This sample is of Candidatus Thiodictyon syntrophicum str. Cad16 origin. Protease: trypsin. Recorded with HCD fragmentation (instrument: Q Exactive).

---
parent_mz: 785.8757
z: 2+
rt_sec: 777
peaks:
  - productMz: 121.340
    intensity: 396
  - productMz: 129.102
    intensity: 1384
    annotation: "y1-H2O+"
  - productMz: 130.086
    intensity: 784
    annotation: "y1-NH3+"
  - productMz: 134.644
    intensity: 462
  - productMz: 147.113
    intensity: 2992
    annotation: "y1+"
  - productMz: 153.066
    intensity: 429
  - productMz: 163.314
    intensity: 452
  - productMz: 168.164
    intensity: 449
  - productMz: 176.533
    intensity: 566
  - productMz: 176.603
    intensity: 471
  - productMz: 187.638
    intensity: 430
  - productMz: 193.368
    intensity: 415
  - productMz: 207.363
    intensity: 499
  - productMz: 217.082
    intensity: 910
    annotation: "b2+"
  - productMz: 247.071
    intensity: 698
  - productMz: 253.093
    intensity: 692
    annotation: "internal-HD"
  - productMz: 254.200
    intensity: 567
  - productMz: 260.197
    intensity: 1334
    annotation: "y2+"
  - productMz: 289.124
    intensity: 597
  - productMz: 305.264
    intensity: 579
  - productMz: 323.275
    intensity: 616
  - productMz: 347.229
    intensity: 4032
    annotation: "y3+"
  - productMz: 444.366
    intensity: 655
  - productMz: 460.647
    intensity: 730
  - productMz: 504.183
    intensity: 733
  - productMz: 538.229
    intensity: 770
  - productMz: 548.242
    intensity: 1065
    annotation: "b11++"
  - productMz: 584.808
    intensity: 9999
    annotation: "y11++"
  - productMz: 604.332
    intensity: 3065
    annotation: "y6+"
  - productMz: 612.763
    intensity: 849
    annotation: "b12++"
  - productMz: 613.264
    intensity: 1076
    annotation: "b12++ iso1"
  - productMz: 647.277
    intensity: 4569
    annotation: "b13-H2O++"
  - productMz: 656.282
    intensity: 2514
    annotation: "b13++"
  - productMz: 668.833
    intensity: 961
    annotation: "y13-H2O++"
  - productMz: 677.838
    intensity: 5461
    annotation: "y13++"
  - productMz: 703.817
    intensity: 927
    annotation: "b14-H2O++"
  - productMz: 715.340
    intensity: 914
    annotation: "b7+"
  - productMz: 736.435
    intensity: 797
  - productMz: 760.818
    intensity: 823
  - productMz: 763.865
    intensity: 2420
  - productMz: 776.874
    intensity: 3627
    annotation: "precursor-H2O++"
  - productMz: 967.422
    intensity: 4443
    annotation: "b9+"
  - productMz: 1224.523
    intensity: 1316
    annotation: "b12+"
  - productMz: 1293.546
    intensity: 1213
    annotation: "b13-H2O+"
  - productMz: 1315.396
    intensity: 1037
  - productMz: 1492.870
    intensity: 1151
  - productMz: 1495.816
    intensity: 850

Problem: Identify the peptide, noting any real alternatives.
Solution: TDADGVRHDGAESLK
Posterior probability: 99%